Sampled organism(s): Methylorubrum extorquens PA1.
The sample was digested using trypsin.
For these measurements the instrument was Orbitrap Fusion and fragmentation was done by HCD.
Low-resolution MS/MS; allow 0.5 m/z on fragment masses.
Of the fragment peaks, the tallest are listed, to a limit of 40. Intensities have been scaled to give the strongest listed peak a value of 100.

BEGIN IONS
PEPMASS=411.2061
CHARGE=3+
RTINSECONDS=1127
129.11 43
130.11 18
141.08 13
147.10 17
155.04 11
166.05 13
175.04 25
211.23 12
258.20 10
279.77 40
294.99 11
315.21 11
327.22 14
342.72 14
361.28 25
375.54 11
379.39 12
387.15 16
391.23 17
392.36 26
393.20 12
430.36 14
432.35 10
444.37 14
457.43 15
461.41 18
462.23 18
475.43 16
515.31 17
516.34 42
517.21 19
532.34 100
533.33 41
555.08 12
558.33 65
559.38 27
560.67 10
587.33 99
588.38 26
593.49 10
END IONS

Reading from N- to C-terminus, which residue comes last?
The residue is arginine (R).

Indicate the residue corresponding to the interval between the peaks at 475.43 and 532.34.
The observed gap, 56.91, agrees with the residue mass of glycine (G), 57.02.

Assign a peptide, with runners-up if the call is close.
DRDEAIGNSVR
Estimated probability: 99%

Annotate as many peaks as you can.
mz,ion
175.04,y1
361.28,y3
379.39,b7++
387.15,b3
475.43,y4
516.34,b4
517.21,b4 isotope
532.34,y5
533.33,y5 isotope
587.33,b5
588.38,b5 isotope

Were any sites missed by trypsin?
1: after R2.